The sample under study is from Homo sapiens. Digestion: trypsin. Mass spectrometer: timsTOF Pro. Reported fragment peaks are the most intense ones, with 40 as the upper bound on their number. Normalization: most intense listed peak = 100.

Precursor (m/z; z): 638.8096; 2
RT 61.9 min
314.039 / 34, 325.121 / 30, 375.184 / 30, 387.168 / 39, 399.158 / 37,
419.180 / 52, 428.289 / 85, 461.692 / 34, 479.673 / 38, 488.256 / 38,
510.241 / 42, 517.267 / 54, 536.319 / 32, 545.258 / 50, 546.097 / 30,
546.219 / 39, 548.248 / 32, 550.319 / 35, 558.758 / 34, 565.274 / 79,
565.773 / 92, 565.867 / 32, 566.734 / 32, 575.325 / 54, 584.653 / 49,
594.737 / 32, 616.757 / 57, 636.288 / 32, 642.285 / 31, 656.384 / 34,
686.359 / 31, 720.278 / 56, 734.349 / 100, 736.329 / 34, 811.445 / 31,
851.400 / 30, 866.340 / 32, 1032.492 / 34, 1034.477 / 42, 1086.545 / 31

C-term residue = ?
Residue: lysine (K).

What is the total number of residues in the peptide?
The peptide is 10 residues long.

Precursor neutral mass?
Computed: 1275.605 Da. Method: (m/z − 1.00728) × 2.

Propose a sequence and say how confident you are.
FPC(pam)WDEPAIK
Confidence: high
Competing matches: none found

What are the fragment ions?
419.180 b3
428.289 y4
565.274 y9++
565.773 y9++ isotope
720.278 b5
1032.492 y8